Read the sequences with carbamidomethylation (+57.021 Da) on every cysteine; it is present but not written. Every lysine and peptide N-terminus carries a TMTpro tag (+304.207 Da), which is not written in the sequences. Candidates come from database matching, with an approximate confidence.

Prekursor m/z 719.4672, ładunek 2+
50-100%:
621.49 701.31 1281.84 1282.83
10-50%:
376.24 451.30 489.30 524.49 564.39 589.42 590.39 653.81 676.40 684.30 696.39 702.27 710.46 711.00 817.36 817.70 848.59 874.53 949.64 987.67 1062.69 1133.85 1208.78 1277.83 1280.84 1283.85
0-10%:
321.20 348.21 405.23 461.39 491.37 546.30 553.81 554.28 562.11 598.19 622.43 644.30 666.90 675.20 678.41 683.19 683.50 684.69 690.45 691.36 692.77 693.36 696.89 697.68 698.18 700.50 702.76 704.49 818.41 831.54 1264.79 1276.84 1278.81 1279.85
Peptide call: ALTQVGLK 99%
Modifications: only the fixed ones; Elemental formula: C53[13C]14H118N12[15N]4O17; Intensity explained: 37%; Protein's organism: Streptomyces formicae; Observed mass: 1436.920 Da; Order taken from the database: Q4-V5
Fragment ions: y1 451.30; y2 564.39; y3 621.49; y5 848.59; y6 949.64; y7 1062.69; b1 376.24; b2 489.30; b3 590.39; b6 874.53; b7 987.67; y2-H2O 546.30; y5-NH3 831.54; b4-H2O 700.50; a1 348.21; a2 461.39; a4 690.45; precursor-H2O++ 710.46; y3 M+1 622.43

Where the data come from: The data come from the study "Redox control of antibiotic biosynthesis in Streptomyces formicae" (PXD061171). This sample is of Streptomyces formicae origin. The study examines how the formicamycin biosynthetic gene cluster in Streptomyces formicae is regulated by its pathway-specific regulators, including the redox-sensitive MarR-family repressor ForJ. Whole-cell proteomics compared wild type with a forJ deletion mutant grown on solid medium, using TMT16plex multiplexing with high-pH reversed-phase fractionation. Sample details: material: whole-cell biomass; medium: SFM agar; time: 5 days growth. Peptides were produced with trypsin as the protease. MS2 spectra: CID, acquired on Orbitrap Eclipse. Fragment m/z values are accurate only to about 0.5.